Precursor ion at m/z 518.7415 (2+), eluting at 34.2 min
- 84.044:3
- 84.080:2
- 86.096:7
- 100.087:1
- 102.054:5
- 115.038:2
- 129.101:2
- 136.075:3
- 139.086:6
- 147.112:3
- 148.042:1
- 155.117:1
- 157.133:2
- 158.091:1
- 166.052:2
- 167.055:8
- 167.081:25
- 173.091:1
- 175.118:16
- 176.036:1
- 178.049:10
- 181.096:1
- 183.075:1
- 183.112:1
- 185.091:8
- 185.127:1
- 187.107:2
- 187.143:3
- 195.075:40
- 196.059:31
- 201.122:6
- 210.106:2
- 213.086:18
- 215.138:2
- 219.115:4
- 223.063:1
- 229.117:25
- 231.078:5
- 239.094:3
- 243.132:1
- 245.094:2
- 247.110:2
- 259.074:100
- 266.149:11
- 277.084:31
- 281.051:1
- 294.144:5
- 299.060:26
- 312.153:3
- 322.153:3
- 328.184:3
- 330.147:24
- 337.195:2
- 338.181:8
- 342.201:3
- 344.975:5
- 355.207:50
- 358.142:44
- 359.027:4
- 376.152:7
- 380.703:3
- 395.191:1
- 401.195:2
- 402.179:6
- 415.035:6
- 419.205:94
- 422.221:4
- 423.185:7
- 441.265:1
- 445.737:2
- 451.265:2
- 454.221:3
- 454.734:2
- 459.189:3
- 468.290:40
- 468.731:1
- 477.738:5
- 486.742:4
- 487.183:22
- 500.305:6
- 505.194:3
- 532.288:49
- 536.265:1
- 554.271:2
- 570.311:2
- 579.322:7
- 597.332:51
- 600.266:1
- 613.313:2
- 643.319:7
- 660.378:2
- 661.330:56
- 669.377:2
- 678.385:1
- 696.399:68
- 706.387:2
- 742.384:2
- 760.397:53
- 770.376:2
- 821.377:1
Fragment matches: {"84.044": "E-H2O immonium", "86.096": "L/I immonium", "102.054": "a(1)", "158.091": "y(1)-NH3", "175.118": "y(1)", "201.122": "internal VE-CO", "213.086": "b(2)-CH4SO", "215.138": "internal EL-CO", "219.115": "internal M(+15.99)V-CO", "229.117": "internal VE", "243.132": "internal EL", "245.094": "internal PM(+15.99)", "247.110": "internal M(+15.99)V", "259.074": "b(2)-H2O", "277.084": "b(2)", "312.153": "b(3)-CH4SO", "322.153": "y(2)", "342.201": "internal VEL", "355.207": "y(3)-CH4SO", "358.142": "b(3)-H2O", "376.152": "b(3)", "380.703": "y(6)(2+)", "401.195": "y(3)-H2O", "402.179": "y(3)-NH3", "419.205": "y(3)", "422.221": "y(7)-CH4SO(2+)", "454.221": "y(7)(2+)", "468.290": "y(4)-CH4SO", "486.742": "p-CH4SO(2+)", "487.183": "b(4)-H2O", "505.194": "b(4)", "532.288": "y(4)", "597.332": "y(5)-CH4SO", "600.266": "b(5)-H2O", "643.319": "y(5)-H2O", "661.330": "y(5)", "696.399": "y(6)-CH4SO", "742.384": "y(6)-H2O", "760.397": "y(6)"}
Top hit: EM(+15.99)VELPM(+15.99)R - 99%
Mods: oxidation on M2 and oxidation on M7; Monoisotopic mass: 1035.4729 Da; Precursor error: -4.3 ppm; Intensity explained: 71%; Bonds covered: 7 of 7; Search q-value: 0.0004; Observed mass: 1035.468 Da

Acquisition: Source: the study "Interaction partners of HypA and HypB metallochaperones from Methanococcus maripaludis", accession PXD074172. The sample is from Methanococcus maripaludis. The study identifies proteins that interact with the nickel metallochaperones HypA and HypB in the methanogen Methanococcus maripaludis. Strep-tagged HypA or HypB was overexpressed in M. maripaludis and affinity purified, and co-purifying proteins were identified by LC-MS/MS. Recorded for this sample: material: Strep-Tactin affinity-purified protein complexes. The protein sample was treated with trypsin for digestion. Data were collected on Orbitrap Fusion Lumos.